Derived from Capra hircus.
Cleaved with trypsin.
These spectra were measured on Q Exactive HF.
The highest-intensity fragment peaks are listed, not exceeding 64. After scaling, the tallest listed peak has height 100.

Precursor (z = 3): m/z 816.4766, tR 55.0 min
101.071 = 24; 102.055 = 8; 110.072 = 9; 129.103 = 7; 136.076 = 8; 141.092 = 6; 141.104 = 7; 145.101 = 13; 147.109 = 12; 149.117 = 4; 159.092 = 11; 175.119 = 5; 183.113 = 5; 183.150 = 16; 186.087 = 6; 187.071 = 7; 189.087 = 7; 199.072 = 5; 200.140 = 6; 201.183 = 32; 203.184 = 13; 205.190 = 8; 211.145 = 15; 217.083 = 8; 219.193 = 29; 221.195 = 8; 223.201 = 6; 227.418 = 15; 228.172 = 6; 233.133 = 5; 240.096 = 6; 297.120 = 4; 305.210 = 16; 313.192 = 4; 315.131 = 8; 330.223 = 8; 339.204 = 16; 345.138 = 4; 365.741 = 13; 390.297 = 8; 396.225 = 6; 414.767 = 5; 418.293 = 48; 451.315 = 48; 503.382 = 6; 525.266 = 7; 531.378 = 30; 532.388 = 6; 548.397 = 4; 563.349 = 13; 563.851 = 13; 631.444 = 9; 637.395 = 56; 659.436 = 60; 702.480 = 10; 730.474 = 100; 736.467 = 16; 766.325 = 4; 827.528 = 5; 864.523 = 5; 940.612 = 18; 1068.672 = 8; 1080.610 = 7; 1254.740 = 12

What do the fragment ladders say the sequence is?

The precursor ion (m/z 816.4766, charge 3+) has a neutral mass of 2446.408 Da.

y fragments, read from the C-terminus, starting with one water and one proton (19.018):
y1 451.315: +432.297 = K(+304.21)
y2 637.395: +186.080 = W
y3 736.467: +99.072 = V
y4 864.523: +128.056 = Q
y6 1080.610: +216.087 = a gap that could be D + T, or E + S
Whole peptide (MH+) minus the last y ion: 1366.81 = residues not identified by this step

The b ladder begins at 1.007 (a proton) and is read from the N-terminus:
b1 418.293: +417.286 = L/I with the terminal +304.21
b2 531.378: +113.085 = L/I
b3 659.436: +128.058 = Q
b4 730.474: +71.038 = A
b5 827.528: +97.054 = P
b6 940.612: +113.084 = L/I
b7 1068.672: +128.060 = Q
b? 1254.740: +186.068 = a gap that could be W, or A + D, or E + G

b 1254.740 plus y 1080.610 differs from the neutral mass plus two protons by 113.07 = L/I

These singly charged ions give only part of the sequence: (+304.21)-LLQAPLQ<186.068>L<216.087>QVWK(+304.21). L is written for L/I.

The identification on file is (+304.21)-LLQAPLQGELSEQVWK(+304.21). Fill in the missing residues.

GE accounts for the 186.068 gap (calc. 186.064).
SE accounts for the 216.087 gap (calc. 216.075).
Calculated mass 2446.405 Da; observed 2446.408 Da.

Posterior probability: 0.99
Interpreted peaks:
y1	451.32
y2	637.40
y3	736.47
y4	864.52
y6	1080.61
b1	418.29
b2	531.38
b3	659.44
b4	730.47
b5	827.53
b6	940.61
b7	1068.67
b9	1254.74
a1	390.30
a2	503.38
a3	631.44
a4	702.48
int(PL-CO)	183.15
int(QG)	186.09
int(GE)	187.07
int(SE-CO)	189.09
int(SE-H2O)	199.07
int(PL)	211.15
int(SE)	217.08
int(QGE-H2O)	297.12
int(QGE)	315.13
int(PLQ)	339.20
int(SEQ)	345.14
int(PLQG)	396.23
int(PLQGE)	525.27
imm(Q)	101.07
imm(E)	102.06
imm(W)	159.09
whole tag	305.21